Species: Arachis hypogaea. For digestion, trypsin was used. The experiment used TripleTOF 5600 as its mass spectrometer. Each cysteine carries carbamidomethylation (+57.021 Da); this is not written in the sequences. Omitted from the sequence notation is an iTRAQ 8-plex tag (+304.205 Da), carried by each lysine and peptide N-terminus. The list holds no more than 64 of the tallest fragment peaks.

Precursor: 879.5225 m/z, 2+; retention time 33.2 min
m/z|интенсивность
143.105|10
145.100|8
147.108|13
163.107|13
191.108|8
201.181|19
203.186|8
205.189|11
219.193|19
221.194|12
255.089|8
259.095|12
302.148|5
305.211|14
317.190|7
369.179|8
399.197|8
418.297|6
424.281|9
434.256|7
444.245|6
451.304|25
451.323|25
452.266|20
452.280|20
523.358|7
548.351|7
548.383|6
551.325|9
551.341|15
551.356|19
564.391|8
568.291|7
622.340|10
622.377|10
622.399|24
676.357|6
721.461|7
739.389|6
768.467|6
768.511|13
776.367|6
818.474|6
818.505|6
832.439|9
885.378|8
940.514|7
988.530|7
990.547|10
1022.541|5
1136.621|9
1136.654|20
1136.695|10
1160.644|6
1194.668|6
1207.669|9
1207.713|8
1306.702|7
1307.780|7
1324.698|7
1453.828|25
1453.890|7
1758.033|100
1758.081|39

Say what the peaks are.
451.323 = y1, 564.391 = y2, 1136.654 = y8, 1207.713 = y9, 452.280 = b1, 551.356 = b2, 622.377 = b3, 818.505 = b5, 990.547 = b7, 1194.668 = b9, 424.281 = a1, 523.358 = a2, 1758.033 = precursor, 305.211 = tag ion

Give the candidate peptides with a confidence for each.
FVAPVGDGFLK
Estimated probability: 0.99
Competing matches: none

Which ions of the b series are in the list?
b1, b2, b3, b5, b7 and b9.

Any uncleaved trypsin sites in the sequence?
Count: 0.

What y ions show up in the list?
y1, y2, y8 and y9.

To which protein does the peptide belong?
Glycosyltransferase (Ahy_A09g042182, A0A445BF12), residues 59 to 69 (other genes whose proteins hold it: 1).